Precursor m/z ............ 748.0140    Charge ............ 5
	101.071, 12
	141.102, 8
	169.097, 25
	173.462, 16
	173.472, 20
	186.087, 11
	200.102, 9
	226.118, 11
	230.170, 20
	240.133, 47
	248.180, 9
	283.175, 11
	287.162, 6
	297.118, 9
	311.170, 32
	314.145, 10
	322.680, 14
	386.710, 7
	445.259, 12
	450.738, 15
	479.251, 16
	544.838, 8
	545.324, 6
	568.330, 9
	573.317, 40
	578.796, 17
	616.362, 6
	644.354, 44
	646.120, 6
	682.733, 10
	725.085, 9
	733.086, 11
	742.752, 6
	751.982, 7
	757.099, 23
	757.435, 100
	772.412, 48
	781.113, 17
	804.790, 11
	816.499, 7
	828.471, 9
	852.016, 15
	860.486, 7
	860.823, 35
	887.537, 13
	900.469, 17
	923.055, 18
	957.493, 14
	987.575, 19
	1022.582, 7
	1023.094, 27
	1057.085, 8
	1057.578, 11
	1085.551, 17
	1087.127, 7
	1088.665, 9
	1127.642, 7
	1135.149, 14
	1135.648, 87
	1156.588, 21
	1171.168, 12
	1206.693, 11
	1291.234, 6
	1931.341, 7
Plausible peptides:
- (+229.16)-SQQAQQGQAPAAAPQAEAAAE(+57.02)K(+229.16)PK(+229.16)EEK(+229.16) (80%)
Identified fragments: {"101.071": "immonium Q", "141.102": "int(AP-CO)", "169.097": "int(AP)", "186.087": "int(QG)", "200.102": "int(QA)", "226.118": "int(PQ)", "230.170": "whole tag", "240.133": "int(APA)", "311.170": "int(APAA)", "314.145": "int(QQG)", "445.259": "b2", "544.838": "y5++", "545.324": "a3", "573.317": "b3", "616.362": "a4", "644.354": "b4", "725.085": "y13+++", "757.435": "y14+++", "772.412": "b5", "781.113": "y15+++", "804.790": "y16+++", "816.499": "y7++", "828.471": "y17+++", "852.016": "y8++", "860.823": "y18+++", "887.537": "y9++", "900.469": "b6", "923.055": "y10++", "957.493": "b7", "987.575": "y11++", "1023.094": "y12++", "1085.551": "b8", "1087.127": "y13++", "1088.665": "y5", "1135.648": "y14++", "1156.588": "b9", "1171.168": "y15++", "1206.693": "y16++"}

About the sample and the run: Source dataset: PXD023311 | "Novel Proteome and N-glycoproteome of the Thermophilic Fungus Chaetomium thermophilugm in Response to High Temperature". In terms of species, the sample is from Thermochaetoides thermophila. The sample: strain: CGMCC 3.17990; material: mycelium; medium: CCM medium; time: 3 days growth; temperature: 30, 50 and 55 °C mixed in one TMT set; fraction: 10. Proteins were proteolysed with trypsin. Note that the data were acquired on Q Exactive Plus with HCD fragmentation.